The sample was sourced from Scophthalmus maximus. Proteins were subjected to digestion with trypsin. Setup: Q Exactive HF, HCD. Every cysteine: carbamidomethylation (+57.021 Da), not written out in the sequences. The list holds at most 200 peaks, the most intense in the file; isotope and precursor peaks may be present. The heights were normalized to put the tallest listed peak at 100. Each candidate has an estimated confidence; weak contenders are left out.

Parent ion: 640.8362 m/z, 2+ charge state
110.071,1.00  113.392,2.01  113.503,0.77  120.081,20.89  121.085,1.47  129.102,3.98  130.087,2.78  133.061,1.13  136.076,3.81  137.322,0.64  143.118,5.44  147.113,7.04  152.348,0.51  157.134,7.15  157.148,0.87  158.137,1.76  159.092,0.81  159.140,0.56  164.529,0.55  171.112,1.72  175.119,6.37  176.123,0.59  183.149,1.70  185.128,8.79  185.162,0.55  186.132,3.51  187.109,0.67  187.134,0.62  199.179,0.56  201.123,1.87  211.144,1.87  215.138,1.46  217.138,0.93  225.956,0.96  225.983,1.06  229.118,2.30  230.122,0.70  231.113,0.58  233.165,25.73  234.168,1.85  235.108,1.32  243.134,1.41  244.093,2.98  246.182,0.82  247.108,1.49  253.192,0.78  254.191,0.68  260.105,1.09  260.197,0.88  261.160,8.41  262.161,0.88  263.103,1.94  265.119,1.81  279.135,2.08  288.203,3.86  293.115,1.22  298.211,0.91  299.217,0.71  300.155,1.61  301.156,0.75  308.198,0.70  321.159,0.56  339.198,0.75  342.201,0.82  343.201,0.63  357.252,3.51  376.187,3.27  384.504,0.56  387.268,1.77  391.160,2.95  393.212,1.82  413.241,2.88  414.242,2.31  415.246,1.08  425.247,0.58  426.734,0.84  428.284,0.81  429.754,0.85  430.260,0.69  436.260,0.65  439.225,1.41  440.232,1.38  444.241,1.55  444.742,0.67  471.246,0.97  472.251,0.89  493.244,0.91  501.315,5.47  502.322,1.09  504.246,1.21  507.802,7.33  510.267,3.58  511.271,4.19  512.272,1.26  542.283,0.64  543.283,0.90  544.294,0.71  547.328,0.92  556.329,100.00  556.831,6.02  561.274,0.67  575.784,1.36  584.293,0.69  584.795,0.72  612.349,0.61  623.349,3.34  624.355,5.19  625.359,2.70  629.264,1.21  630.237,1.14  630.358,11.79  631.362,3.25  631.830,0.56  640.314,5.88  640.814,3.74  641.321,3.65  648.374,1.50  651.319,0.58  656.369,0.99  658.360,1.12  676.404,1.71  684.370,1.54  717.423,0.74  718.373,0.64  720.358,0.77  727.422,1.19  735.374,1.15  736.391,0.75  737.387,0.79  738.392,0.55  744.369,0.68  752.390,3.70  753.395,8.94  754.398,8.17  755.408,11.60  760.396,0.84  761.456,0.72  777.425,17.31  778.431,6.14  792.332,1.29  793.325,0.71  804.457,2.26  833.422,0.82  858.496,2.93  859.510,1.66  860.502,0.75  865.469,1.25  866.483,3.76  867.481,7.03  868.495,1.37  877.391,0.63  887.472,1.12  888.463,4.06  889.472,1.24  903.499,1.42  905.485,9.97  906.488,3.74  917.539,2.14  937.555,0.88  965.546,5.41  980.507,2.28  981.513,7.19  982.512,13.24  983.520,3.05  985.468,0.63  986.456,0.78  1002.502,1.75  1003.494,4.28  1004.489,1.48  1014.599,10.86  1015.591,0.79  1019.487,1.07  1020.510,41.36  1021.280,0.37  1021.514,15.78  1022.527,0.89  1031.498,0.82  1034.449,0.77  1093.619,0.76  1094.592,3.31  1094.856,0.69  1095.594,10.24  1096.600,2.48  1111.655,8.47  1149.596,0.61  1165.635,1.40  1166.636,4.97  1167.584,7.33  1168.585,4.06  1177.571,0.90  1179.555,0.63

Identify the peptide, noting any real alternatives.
{"LFDQFENVLR": "99%"}

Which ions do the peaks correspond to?
120.08 imm F, 121.09 imm F isotope, 175.12 y1, 176.12 y1 isotope, 233.17 a2, 234.17 a2 isotope, 261.16 b2, 262.16 b2 isotope, 288.20 y2, 376.19 b3, 387.27 y3, 391.16 int FDQ, 444.24 y7-H2O^2+, 444.74 y7-H2O^2+ isotope, 501.32 y4, 502.32 y4 isotope, 504.25 b4, 575.78 y9-NH3^2+, 584.29 y9^2+, 584.80 y9^2+ isotope, 612.35 y5-H2O, 630.36 y5, 631.36 y5 isotope, 631.83 p-H2O^2+, 651.32 b5, 760.40 y6-NH3, 777.43 y6, 778.43 y6 isotope, 887.47 y7-H2O, 888.46 y7-NH3, 889.47 y7-NH3 isotope, 905.49 y7, 906.49 y7 isotope, 1002.50 y8-H2O, 1003.49 y8-NH3, 1004.49 y8-NH3 isotope, 1020.51 y8, 1021.51 y8 isotope, 1167.58 y9, 1168.59 y9 isotope